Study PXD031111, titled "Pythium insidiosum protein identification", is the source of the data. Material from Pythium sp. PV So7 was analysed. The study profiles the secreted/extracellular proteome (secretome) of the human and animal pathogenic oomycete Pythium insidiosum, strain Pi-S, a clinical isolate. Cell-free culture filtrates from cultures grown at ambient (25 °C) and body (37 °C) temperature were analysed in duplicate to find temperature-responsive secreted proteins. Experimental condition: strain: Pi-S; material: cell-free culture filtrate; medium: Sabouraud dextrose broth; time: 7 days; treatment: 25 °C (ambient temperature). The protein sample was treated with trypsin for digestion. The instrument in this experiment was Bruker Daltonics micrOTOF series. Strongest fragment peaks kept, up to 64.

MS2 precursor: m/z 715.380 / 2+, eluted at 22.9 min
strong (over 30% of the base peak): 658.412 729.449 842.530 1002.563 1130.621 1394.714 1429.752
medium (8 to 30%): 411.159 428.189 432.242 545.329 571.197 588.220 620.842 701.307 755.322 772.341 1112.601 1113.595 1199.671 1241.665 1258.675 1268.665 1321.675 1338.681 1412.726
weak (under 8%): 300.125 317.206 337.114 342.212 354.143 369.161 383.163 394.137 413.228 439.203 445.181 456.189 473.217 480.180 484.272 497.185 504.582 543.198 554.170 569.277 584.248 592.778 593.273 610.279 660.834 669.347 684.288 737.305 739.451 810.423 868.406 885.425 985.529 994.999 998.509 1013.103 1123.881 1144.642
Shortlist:
1. [Carbamidomethyl]-NQQC[Carbamidomethyl]LALLDAVK (0.70)
2. something else (0.30)
Observed mass: 1428.745 Da
Ions assigned:
1130.621: y10
1002.563: y9
729.449: y7
1429.752: p
842.530: y8
658.412: y6
545.329: y5
432.242: y4
1113.595: y10-17
428.189: b3
772.341: b6
1241.665: y11-17
588.220: b4
755.322: b6-17
411.159: b3-17
571.197: b4-17
1112.601: y10-18
1258.675: y11
620.842: y11-18^2
701.307: b5
885.425: b7
868.406: b7-17
985.529: y9-17
998.509: b8
473.217: int QC[Carbamidomethyl]LA
300.125: b2